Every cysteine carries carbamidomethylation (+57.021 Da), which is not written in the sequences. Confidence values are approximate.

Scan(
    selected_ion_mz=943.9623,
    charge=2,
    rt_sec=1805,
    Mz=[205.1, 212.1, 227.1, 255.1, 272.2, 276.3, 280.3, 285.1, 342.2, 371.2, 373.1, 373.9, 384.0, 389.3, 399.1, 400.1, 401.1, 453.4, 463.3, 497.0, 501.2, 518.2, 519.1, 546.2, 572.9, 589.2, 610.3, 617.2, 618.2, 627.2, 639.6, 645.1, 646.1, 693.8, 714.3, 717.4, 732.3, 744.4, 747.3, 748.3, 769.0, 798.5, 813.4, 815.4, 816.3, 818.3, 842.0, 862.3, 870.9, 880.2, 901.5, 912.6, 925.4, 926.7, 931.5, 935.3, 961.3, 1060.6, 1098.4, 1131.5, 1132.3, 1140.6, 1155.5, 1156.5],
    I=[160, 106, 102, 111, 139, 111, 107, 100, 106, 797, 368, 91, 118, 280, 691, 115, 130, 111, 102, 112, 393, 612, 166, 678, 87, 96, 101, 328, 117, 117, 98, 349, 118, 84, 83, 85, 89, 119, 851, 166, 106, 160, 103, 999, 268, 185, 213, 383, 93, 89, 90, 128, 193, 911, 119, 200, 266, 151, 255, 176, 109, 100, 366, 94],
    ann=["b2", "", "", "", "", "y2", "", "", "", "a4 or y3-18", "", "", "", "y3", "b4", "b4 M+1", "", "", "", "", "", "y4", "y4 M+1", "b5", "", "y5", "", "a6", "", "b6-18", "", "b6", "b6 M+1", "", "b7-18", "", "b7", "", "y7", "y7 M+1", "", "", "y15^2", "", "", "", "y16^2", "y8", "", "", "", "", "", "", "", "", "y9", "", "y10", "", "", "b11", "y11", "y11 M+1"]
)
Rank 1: FGGHFVSGHVDGTAEITR
Probability: 99%
Modified residues: none | Molecular formula: C83H123N25O26 | Error: +1.6 ppm | Matched intensity: 52% | Bonds covered: 14 of 17 | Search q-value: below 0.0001 | Source protein: Riboflavin synthase (ribE, P16440) | Position in protein: 93-110

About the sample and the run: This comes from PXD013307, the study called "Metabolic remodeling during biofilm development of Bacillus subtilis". The sample comes from Bacillus subtilis subsp. subtilis NCIB 3610 = ATCC 6051 = DSM 10. Sample details: strain: NCIB 3610; material: pellicle biofilm cells; time: 28 h. Proteolytic enzyme: trypsin. Fragmented by HCD. Fragment tolerance: 0.5 m/z.